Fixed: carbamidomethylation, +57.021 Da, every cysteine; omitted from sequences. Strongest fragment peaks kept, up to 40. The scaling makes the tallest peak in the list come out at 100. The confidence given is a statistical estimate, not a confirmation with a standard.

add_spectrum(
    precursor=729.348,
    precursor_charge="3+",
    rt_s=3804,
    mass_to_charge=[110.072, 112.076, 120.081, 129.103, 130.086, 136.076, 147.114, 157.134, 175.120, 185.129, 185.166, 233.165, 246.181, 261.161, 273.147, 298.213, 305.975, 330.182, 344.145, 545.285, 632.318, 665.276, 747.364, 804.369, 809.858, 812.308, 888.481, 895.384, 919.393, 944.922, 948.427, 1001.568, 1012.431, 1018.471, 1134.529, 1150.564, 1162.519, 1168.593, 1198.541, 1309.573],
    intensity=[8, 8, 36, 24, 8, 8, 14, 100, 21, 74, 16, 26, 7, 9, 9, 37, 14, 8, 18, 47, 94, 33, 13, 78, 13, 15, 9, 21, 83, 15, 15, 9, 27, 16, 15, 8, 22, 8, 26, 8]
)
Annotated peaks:
a2: 157.134
y6: 632.318
y9: 919.393
y8: 804.369
b2: 185.129
y5: 545.285
b3: 298.213
immonium F: 120.081
y12: 1162.519
y1: 175.120
y18 2+: 895.384
y10: 1018.471
y19 2+: 944.922
y5 2+: 273.147
b12-H2O: 1150.564
y13: 1309.573
immonium H: 110.072
Proposed peptide: ALLVDGHGNFGSVDGDSPAAMR
Conf.: very high, 99%
Modifications: none
Elemental formula: C92H144N28O32S
Theoretical neutral mass: 2185.0222 Da
Observed mass: 2185.022 Da
Stretches of unproven order: A1-L2, D5-N9, G11-S12, G15-D16, P18-M21

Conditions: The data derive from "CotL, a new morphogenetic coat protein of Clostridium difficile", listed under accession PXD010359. Species of origin: Clostridioides difficile 630. Spore protein pellets in 8 M urea/100 mM NH4HCO3, sonicated, reduced (TCEP), alkylated (iodoacetamide), digested with Lys-C then trypsin, C18 desalted; nLC-1000 coupled to Q Exactive HF, DDA. Experimental condition: strain: 630; material: spores; extract: total spore proteins, urea 8 M. The proteins underwent trypsin digestion. Mass spectrometer Q Exactive HF, fragmentation HCD.